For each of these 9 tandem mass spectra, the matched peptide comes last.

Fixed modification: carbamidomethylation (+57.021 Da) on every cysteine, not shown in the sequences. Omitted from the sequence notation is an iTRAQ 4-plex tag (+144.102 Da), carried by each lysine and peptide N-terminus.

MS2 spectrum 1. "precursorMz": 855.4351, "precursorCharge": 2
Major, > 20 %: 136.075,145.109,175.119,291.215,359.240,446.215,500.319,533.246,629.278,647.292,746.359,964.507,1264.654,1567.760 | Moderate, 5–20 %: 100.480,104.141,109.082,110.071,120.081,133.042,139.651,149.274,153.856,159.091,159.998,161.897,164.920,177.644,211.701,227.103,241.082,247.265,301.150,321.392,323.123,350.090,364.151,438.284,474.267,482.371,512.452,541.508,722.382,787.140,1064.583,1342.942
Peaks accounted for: 120.081 = imm. F, 145.109 = tag ion, 159.091 = imm. W, 175.119 = y1, 301.150 = int. SNV, 359.240 = y3, 364.151 = int. TFD, 446.215 = b2, 474.267 = y4, 533.246 = b3, 629.278 = b4-H2O, 647.292 = b4, 722.382 = y6, 746.359 = b5, 964.507 = y8, 1264.654 = y11
Peptide: WDSNVIETFDIAR, probability 99%
Formula: C74[13C]3H116N19[15N]O24
Share of listed intensity explained: 55%
Measured neutral mass: 1708.856 Da
Order not shown by the fragments: W1-D2, I6-E7, T8-F9, I11-A12

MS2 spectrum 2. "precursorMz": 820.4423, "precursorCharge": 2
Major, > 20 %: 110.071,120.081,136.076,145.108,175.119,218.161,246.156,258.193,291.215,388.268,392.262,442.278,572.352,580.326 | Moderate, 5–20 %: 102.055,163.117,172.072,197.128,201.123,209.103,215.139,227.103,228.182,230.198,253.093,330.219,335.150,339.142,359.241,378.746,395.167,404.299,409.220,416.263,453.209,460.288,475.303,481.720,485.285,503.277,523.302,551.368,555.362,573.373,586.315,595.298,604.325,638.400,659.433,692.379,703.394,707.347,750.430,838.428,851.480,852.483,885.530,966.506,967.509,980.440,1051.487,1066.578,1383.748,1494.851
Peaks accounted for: 120.081 = imm. F, 145.108 = tag ion, 230.198 = a1, 258.193 = b1, 291.215 = y1, 388.268 = y2, 475.303 = y3, 503.277 = b3, 572.352 = y4, 586.315 = b4-H2O, 604.325 = b4, 703.394 = y5, 838.428 = b6
Peptide: IMNTFSVMPSPK, probability 99%
Formula: C68[13C]6H122N16[15N]2O19S2
Share of listed intensity explained: 36%
Measured neutral mass: 1638.870 Da
Order not shown by the fragments: M2-N3, F5-S6

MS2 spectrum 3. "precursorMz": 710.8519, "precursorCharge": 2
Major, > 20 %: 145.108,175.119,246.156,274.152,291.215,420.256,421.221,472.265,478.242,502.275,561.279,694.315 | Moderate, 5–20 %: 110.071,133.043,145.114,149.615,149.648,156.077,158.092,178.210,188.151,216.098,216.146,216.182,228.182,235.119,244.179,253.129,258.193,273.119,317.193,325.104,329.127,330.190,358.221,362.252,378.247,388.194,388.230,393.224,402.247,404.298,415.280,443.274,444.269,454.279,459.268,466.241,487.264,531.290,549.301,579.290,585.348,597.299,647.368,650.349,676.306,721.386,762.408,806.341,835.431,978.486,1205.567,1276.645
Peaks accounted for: 133.043 = imm. C(cam), 145.108 = tag ion, 158.092 = y1-NH3, 175.119 = y1, 188.151 = a1, 216.146 = b1, 273.119 = y2-NH3, 317.193 = b2, 388.230 = b3, 502.275 = b4, 806.341 = y7, 1205.567 = y11
Peptide: ATANLPACSTDR, probability 99%
Formula: C54[13C]3H97N18[15N]O21S
Share of listed intensity explained: 24%
Measured neutral mass: 1419.689 Da
Order not shown by the fragments: P6-D11

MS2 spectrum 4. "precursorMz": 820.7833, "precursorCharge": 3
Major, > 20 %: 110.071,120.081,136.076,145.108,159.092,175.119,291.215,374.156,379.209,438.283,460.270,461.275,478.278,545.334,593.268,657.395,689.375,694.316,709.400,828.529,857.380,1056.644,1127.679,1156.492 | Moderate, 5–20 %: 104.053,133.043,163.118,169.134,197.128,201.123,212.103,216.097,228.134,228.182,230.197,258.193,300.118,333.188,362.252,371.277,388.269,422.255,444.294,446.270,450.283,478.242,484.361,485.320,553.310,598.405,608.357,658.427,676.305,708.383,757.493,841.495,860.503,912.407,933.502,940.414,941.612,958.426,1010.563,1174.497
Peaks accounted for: 104.053 = imm. M, 120.081 = imm. F, 145.108 = tag ion, 175.119 = y1, 216.097 = int. GAS, 228.134 = int. IGG, 333.188 = y3, 379.209 = b2, 446.270 = y4, 450.283 = a3, 460.270 = b3-H2O, 478.278 = b3, 545.334 = y5, 658.427 = y6, 689.375 = b5, 757.493 = y7, 828.529 = y8, 933.502 = b7, 941.612 = y9, 1056.644 = y10, 1127.679 = y11
Peptide: SFVPNMIGGASQADLAVLVISAR, probability 99%
Formula: C106[13C]3H182N29[15N]O32S
Share of listed intensity explained: 37%
Measured neutral mass: 2459.328 Da
Order not shown by the fragments: S1-F2, P4-N5, M6-I7, G8-Q12, S21-A22

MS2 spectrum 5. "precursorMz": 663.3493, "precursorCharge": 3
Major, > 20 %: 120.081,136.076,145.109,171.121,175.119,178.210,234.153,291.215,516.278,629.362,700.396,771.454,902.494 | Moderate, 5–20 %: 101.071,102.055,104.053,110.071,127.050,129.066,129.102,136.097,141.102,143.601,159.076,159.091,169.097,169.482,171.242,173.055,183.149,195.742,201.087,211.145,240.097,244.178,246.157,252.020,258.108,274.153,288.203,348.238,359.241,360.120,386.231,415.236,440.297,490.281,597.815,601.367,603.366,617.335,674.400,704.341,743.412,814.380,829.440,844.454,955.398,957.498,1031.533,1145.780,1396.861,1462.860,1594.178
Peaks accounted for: 101.071 = imm. Q, 102.055 = imm. E, 104.053 = imm. M, 141.102 = int. PA-CO, 145.109 = tag ion, 169.097 = int. PA, 175.119 = y1, 201.087 = int. AE, 240.097 = int. EQ-H2O, 246.157 = a1, 258.108 = int. EQ, 274.153 = b1, 288.203 = y2, 359.241 = y3, 386.231 = y7^2+, 490.281 = y4, 516.278 = b3, 601.367 = a4, 603.366 = y5, 629.362 = b4, 674.400 = y6, 700.396 = b5, 771.454 = y7, 829.440 = b6, 902.494 = y8, 957.498 = b7, 1031.533 = y9
Peptide: EIEIAEQEMPALMALR, probability 99%
Formula: C83[13C]3H146N21[15N]O27S2
Share of listed intensity explained: 54%
Measured neutral mass: 1987.026 Da
Order not shown by the fragments: I2-E3

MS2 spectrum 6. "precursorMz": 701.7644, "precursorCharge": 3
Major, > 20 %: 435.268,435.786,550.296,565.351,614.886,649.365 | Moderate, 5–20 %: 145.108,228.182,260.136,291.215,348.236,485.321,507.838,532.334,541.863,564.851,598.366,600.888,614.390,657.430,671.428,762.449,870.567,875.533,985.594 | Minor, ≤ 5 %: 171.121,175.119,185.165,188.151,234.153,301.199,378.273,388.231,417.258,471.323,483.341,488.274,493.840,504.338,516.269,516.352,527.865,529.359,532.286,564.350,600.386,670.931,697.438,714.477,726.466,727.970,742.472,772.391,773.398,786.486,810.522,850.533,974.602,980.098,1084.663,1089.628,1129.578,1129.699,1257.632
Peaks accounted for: 145.108 = tag ion, 260.136 = b1, 291.215 = y1, 348.236 = y2, 388.231 = int. KD, 417.258 = y3-H2O, 435.268 = y3, 483.341 = int. KPL, 504.338 = a2, 507.838 = b5^2+, 532.286 = y4-H2O, 532.334 = b2, 550.296 = y4, 565.351 = b6^2+, 598.366 = int. PLKD, 600.386 = int. LKDV, 614.886 = b7^2+, 649.365 = y5, 671.428 = b8^2+, 697.438 = int. PLKDV, 714.477 = a4, 727.970 = b9^2+, 742.472 = b4, 762.449 = y6, 786.486 = y12^2+, 810.522 = int. PLKDVI, 875.533 = y7, 974.602 = y8, 1089.628 = y9, 1129.699 = b6
Peptide: DKPLKDVIIVDSGK, probability 99%
Formula: C84[13C]12H167N21[15N]4O26
Share of listed intensity explained: 69%
Measured neutral mass: 2102.271 Da
Order not shown by the fragments: P3-L4

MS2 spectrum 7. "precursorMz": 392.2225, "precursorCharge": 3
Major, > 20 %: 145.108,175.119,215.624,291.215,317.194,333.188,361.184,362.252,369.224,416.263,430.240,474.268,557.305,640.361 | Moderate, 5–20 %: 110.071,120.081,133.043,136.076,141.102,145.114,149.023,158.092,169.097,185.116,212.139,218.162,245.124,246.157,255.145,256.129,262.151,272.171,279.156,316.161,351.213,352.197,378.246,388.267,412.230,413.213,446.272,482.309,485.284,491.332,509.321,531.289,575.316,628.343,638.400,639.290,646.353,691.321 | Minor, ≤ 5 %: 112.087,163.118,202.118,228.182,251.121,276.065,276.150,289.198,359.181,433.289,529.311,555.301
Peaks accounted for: 112.087 = imm. R-NH3, 141.102 = int. PA-CO, 145.108 = tag ion, 158.092 = y1-NH3, 169.097 = int. PA, 175.119 = y1, 215.624 = y4^2+, 218.162 = a1, 245.124 = y2-NH3, 246.157 = b1, 256.129 = int. PAS, 262.151 = y2, 316.161 = y3-NH3, 333.188 = y3, 361.184 = b2, 412.230 = y4-H2O, 413.213 = y4-NH3, 430.240 = y4, 446.272 = a3, 474.268 = b3, 529.311 = y5, 557.305 = b4-H2O, 575.316 = b4, 628.343 = b5-H2O, 646.353 = b5
Peptide: TDLTAVPASR, probability 99%
Formula: C47[13C]3H87N14[15N]O17
Share of listed intensity explained: 55%
Measured neutral mass: 1173.646 Da
Order not shown by the fragments: none

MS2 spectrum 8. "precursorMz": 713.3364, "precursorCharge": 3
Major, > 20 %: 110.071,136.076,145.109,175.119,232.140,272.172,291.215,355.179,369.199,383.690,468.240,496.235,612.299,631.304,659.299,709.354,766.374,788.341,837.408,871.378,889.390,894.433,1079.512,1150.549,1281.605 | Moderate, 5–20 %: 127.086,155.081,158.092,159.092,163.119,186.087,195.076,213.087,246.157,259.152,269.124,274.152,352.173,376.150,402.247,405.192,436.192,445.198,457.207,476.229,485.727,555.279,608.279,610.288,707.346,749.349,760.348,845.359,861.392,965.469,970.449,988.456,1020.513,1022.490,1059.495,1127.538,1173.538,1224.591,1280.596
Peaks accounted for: 110.071 = imm. H, 127.086 = int. GP-CO, 136.076 = imm. Y, 145.109 = tag ion, 155.081 = int. GP, 158.092 = y1-NH3, 159.092 = imm. W, 175.119 = y1, 186.087 = int. AGG, 232.140 = y2, 352.173 = y3-NH3, 355.179 = y6^2+, 369.199 = y3, 383.690 = y7^2+, 468.240 = a3, 496.235 = b3, 555.279 = y4, 612.299 = y5, 631.304 = a4, 659.299 = b4, 709.354 = y6, 749.349 = y7-NH3, 760.348 = a5, 766.374 = y7, 788.341 = b5, 837.408 = y8, 861.392 = a6, 871.378 = b6-H2O, 889.390 = b6, 894.433 = y9, 965.469 = y10, 970.449 = b7-H2O, 988.456 = b7, 1022.490 = y11, 1059.495 = b8, 1079.512 = y12, 1150.549 = y13, 1173.538 = b10
Peptide: MGYYETVAGGAGAGPGWHGR, probability 99%
Formula: C92[13C]3H136N27[15N]O27S
Share of listed intensity explained: 75%
Measured neutral mass: 2136.987 Da
Order not shown by the fragments: M1-Y3

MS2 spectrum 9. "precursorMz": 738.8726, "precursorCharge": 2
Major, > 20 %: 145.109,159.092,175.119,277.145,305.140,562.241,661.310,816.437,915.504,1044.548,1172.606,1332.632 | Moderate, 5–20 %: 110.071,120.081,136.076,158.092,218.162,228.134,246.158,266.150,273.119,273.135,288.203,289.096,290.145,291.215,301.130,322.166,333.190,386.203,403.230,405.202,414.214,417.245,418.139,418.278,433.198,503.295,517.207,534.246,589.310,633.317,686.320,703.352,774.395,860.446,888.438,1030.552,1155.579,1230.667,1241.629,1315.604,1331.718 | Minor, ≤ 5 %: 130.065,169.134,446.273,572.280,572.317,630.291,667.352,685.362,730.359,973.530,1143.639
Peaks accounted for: 145.109 = tag ion, 158.092 = y1-NH3, 159.092 = imm. W, 175.119 = y1, 228.134 = int. IN, 273.119 = y2-NH3, 273.135 = int. NW-CO, 277.145 = a1, 290.145 = y2, 301.130 = int. NW, 305.140 = b1, 386.203 = y3-NH3, 403.230 = y3, 405.202 = a2, 414.214 = int. INW, 433.198 = b2, 534.246 = a3, 562.241 = b3, 572.280 = y4-NH3, 589.310 = y4, 633.317 = a4, 661.310 = b4, 686.320 = y5-NH3, 703.352 = y5, 730.359 = parent-NH3^2+, 774.395 = b5, 816.437 = y6, 860.446 = a6, 888.438 = b6, 915.504 = y7, 1044.548 = y8, 1155.579 = y9-NH3, 1172.606 = y9
Peptide: CQEVINWLDR, probability 99%
Formula: C61[13C]3H101N18[15N]O19S
Share of listed intensity explained: 66%
Measured neutral mass: 1475.731 Da
Order not shown by the fragments: none

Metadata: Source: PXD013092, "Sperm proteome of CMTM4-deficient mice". In terms of species, the sample is from Mus musculus. Sample conditions: material: sperm; itraq mix: Cmtm4 knockout and wild type. Proteins were subjected to digestion with trypsin. Mass spectrometer: Q Exactive.